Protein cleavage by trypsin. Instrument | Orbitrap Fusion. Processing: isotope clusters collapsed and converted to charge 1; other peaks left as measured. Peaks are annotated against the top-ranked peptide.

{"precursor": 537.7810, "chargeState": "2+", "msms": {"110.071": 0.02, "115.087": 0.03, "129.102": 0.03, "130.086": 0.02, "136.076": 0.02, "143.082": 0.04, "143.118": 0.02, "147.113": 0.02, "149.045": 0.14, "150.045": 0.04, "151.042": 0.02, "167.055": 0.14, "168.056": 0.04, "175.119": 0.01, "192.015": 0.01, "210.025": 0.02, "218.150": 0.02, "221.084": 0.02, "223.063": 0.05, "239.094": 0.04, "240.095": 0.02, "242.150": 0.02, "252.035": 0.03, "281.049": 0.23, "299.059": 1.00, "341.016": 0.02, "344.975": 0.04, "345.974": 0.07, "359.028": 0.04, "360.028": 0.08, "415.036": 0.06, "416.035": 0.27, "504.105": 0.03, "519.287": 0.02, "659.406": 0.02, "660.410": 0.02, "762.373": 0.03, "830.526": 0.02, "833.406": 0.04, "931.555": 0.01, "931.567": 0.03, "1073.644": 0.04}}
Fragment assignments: 175.119 [y1] | 519.287 [y5] | 762.373 [y8] | 833.406 [y9] | 143.082 [b2] | 242.150 [b3] | 115.087 [a2]
Plausible peptides:
#1 AAVAGADGSSLR (90%)
Modifications: none; Mass error: +0.8 ppm; Bond coverage: 5 of 11; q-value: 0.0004; Residues the ladder does not order: G5-D7, G8-L11